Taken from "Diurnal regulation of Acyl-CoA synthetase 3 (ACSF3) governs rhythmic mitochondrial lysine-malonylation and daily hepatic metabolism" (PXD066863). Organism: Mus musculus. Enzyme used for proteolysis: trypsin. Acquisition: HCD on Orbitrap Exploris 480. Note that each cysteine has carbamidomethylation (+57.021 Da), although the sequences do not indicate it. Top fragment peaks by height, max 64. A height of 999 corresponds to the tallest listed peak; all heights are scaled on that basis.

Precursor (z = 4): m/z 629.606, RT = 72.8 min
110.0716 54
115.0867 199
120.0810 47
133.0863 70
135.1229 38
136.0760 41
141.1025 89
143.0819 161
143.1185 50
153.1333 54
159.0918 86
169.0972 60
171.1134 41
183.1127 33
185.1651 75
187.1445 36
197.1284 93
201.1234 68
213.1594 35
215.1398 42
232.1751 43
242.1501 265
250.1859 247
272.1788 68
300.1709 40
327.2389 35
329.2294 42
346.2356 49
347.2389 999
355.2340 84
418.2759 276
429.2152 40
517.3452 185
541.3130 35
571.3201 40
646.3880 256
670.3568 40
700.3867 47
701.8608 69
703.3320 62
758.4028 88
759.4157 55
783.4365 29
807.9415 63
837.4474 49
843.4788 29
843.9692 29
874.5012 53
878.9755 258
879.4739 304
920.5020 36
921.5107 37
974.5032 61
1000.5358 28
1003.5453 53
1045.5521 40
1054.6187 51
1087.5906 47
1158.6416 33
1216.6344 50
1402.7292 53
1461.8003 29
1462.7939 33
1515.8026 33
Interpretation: AAVLWELHK[Label:13C(6)]PFTIEDIEVAPPK[Label:13C(6)] [confident, 99%]
Modified residues: a heavy SILAC label on K9 and a heavy SILAC label on K22
Chemical formula: C107[13C]12H183N27O32
Monoisotopic mass: 2514.3925 Da
Bonds covered: 17 of 21
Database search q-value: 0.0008
Measured neutral mass: 2514.395 Da
Peak labels:
110.0716 54 Imm-H
115.0867 199 a2
120.0810 47 Imm-F
133.0863 70 none
135.1229 38 y1-H2O
136.0760 41 none
141.1025 89 internal-AP-CO
143.0819 161 b2
143.1185 50 internal-AV-CO
153.1333 54 y1
159.0918 86 Imm-W
169.0972 60 internal-AP
171.1134 41 internal-AV
183.1127 33 none
185.1651 75 internal-VL-CO
187.1445 36 internal-TI-CO
197.1284 93 internal-TI-H2O
201.1234 68 none
213.1594 35 internal-VL
215.1398 42 internal-TI
232.1751 43 y2-H2O
242.1501 265 b3
250.1859 247 y2
272.1788 68 internal-LW-CO
300.1709 40 internal-LW
327.2389 35 a4
329.2294 42 y3-H2O
346.2356 49 none
347.2389 999 y3
355.2340 84 b4
418.2759 276 y4
429.2152 40 internal-LWE
517.3452 185 y5
541.3130 35 b5
571.3201 40 none
646.3880 256 y6
670.3568 40 b6
700.3867 47 none
701.8608 69 none
703.3320 62 internal-PFTIED
758.4028 88 none
759.4157 55 none
783.4365 29 b7
807.9415 63 none
837.4474 49 none
843.4788 29 none
843.9692 29 none
874.5012 53 y8
878.9755 258 b15++
879.4739 304 b15++ isotope
920.5020 36 b8
921.5107 37 b8 isotope
974.5032 61 none
1000.5358 28 none
1003.5453 53 y9
1045.5521 40 none
1054.6187 51 b9
1087.5906 47 none
1158.6416 33 none
1216.6344 50 none
1402.7292 53 none
1461.8003 29 y13
1462.7939 33 y13 isotope
1515.8026 33 none